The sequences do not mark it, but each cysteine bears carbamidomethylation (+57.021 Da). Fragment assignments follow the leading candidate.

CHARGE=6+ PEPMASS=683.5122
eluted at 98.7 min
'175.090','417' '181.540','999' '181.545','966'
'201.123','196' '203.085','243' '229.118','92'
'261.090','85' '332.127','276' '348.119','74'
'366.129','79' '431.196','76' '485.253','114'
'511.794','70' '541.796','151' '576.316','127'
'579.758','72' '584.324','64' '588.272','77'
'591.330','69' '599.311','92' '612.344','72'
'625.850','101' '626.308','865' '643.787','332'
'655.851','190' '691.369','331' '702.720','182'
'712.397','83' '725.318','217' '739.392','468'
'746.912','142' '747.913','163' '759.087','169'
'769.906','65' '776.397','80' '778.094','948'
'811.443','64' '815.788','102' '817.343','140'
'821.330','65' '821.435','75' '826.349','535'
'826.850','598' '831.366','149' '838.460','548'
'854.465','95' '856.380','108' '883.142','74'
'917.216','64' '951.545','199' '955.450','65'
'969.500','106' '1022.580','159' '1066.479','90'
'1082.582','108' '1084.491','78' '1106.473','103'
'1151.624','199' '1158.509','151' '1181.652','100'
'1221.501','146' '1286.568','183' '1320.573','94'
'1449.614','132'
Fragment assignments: 175.090 a2, 201.123 internal EV-CO, 203.085 b2, 229.118 internal EV, 261.090 internal ME, 332.127 b3, 348.119 internal YSD-H2O, 366.129 internal YSD, 431.196 b4, 511.794 y9²⁺, 576.316 y10²⁺, 579.758 b10²⁺, 625.850 y11²⁺, 626.308 y5, 643.787 b11²⁺, 725.318 b12²⁺, 739.392 y6, 746.912 y13²⁺, 759.087 y20³⁺, 778.094 y21³⁺, 815.788 y22³⁺, 817.343 b14-H2O²⁺, 821.435 y7-NH3, 826.349 b14²⁺, 826.850 b14²⁺ M+1, 831.366 b7, 838.460 y7, 883.142 y24³⁺, 951.545 y8, 1022.580 y9, 1151.624 y10, 1158.509 b10, 1286.568 b11
Candidate: AMEVDERPTEQYSDIGGLDKQIQELVEAIVLPMNHK 0.99
PTMs: none
Precursor error: +0.1 ppm
Matched intensity: 61%
Bonds covered: 18 of 35
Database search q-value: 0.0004
From protein: 26S proteasome regulatory subunit 6A (PSMC3, P17980)
Residues: 174-209
Species: Homo sapiens
Neutral mass: 4095.030 Da
Order not fixed by the main ion series: A1-M2, D5-R7, P8-E10, S13-D14, G17-Q23, E24-L25, P32-K36

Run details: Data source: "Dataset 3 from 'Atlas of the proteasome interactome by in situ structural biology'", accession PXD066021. The sample was obtained from Homo sapiens. Experimental condition: strain: HCT116; material: cells; genotype: RPN11 biotin-TEV tagged knock-in; treatment: in situ SDA UV crosslinking. The sample was digested using trypsin. Measured on Orbitrap Eclipse.